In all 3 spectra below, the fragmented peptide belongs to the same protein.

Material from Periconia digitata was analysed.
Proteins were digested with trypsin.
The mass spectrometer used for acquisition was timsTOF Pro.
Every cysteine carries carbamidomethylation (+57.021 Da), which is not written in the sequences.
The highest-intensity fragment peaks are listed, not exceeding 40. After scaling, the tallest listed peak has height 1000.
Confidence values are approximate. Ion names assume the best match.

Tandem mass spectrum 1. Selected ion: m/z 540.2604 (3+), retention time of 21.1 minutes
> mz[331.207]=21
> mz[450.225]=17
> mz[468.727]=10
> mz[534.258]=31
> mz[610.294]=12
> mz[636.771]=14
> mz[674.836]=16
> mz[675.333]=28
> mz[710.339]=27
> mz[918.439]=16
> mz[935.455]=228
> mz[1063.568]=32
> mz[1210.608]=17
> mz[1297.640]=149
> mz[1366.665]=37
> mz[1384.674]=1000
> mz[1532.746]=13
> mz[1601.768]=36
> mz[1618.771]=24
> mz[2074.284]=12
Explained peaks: 331.21: y3; 710.34: y6; 935.46: y8; 1210.61: y10; 1297.64: y11; 1384.67: y12; 918.44: y8-NH3; 1366.67: y12-H2O; 534.26: precursor-H2O³⁺; 1618.77: precursor
Ranked matches:
  SFSSFKPQTYDVGR | 99%

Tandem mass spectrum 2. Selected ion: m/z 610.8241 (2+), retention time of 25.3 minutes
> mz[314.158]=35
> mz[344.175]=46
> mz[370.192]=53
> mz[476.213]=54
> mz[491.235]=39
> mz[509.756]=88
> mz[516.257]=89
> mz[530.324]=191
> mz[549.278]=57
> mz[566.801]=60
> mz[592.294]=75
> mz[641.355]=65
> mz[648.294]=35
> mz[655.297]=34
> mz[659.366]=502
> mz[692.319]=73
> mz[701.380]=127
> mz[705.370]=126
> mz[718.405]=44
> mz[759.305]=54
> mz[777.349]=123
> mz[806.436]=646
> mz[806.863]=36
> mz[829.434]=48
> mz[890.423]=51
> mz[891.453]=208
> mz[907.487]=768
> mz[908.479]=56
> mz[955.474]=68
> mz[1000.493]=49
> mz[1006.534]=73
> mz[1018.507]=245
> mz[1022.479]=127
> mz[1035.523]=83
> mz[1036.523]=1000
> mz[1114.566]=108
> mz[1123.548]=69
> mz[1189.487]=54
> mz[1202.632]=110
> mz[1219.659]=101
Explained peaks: 530.32: y5; 659.37: y6; 806.44: y7; 907.49: y8; 1036.52: y9; 890.42: b8; 641.36: y6-H2O; 1018.51: y9-H2O; 509.76: y9-H2O²⁺; 566.80: y10-NH3²⁺; 476.21: internal FEAQ
Ranked matches:
  AIETFEAQALK | 99%

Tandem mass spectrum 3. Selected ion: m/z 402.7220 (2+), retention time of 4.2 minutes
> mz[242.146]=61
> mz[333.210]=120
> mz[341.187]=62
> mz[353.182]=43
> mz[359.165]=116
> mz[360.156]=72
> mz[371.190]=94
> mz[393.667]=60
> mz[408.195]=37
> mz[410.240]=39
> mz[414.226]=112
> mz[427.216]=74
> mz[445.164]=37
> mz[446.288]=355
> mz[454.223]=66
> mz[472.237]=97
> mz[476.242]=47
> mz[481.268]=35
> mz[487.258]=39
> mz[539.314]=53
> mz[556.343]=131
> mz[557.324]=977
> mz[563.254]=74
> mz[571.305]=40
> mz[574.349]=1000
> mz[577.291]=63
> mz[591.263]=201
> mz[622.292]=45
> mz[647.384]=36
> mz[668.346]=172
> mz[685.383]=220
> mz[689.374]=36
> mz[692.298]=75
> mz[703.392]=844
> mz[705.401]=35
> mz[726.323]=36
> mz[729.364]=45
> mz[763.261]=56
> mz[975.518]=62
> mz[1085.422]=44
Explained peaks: 333.21: y3; 446.29: y4; 574.35: y5; 703.39: y6; 472.24: b4; 571.31: b5; 556.34: y5-H2O; 557.32: y5-NH3; 685.38: y6-H2O; 454.22: b4-H2O; 242.15: internal QL; 371.19: internal EQL
Ranked matches:
  TEQLVSK | 98%

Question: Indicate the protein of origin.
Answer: ATP synthase subunit d, mitochondrial (PDIGIT_LOCUS1398, A0A9W4XE41).

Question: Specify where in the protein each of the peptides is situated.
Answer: SFSSFKPQTYDVGR (75-88), AIETFEAQALK (92-102), TEQLVSK (150-156).

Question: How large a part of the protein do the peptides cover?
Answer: 32 of 174 residues, which is 18%.